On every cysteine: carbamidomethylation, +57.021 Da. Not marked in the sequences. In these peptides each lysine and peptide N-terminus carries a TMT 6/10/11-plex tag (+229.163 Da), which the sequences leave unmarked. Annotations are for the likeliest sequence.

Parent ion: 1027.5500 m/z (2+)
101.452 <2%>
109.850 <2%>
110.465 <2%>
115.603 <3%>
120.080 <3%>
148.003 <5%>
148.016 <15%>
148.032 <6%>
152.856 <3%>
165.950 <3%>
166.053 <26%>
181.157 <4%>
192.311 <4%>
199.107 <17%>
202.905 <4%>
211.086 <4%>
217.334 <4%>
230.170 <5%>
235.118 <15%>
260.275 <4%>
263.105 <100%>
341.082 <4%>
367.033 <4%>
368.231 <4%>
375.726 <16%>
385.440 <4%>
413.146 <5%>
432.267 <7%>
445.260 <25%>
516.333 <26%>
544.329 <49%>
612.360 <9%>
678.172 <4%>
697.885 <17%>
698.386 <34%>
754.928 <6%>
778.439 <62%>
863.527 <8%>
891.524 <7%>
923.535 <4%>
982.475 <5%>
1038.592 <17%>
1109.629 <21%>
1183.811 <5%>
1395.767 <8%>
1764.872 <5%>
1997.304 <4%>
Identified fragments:
F immonium 120.080
y1 166.053
y2-CH4SO 199.107
cleaved tag 230.170
int(PH) 235.118
y2 263.105
b2 445.260
a3 516.333
b3 544.329
b11(2+) 697.885
b5 778.439
a6 863.527
b6 891.524
b7 1038.592
b8 1109.629
Putative IDs:
1. TNVPHIFAIGDIVGQPM(ox) (0.75)
2. TNVPHIFAIGDIVGQP(ox)M (0.25)

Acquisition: Protease for the digest: trypsin. Spectra were acquired on Orbitrap Fusion Lumos.